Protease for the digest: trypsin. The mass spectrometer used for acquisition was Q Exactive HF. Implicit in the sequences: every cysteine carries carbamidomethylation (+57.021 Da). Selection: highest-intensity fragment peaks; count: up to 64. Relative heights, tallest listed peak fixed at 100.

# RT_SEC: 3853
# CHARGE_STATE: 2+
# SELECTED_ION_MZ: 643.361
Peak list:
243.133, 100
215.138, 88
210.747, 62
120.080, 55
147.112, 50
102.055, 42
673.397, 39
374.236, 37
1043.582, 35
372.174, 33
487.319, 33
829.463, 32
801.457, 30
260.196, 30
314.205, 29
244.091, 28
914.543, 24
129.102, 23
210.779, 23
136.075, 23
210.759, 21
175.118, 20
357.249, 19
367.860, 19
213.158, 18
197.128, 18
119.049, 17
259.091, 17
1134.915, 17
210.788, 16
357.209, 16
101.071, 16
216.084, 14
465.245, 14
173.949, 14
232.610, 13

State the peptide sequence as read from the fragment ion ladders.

In neutral form, the 2+ precursor at m/z 643.361 has a mass of 1284.707 Da.

Reading the y ions from the C-terminus, with water plus a proton (19.018) as the start:
y1 147.112: +128.094 = K
y2 260.196: +113.084 = L/I
y3 374.236: +114.040 = N
y4 487.319: +113.083 = L/I
y5 673.397: +186.078 = W
y6 801.457: +128.060 = Q
y7 914.543: +113.086 = L/I
y8 1043.582: +129.039 = E
Intact peptide (MH+) less the final y ion: 242.13 = a gap that may be E + L/I, or K + N (this step gives no order)

b ladder from the N-terminus, baseline proton = 1.007:
b2 243.133: +242.126 = a gap that may be E + L/I, or K + N (this step gives no order)
b3 372.174: +129.041 = E

Putting the steps together: [242.126]ELQWLNLK. This is not a full sequence. L = Leu or Ile.

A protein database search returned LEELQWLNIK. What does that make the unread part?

242.126 = LE (calculated 242.127)
The whole peptide comes to 1284.708 Da, against 1284.707 measured.

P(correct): 0.99
What each peak is:
mz,ion
147.112,y1
260.196,y2
374.236,y3
487.319,y4
673.397,y5
801.457,y6
914.543,y7
1043.582,y8
243.133,b2
372.174,b3
129.102,y1-H2O
357.209,y3-NH3
215.138,a2
259.091,int(EE)
101.071,imm Q
102.055,imm E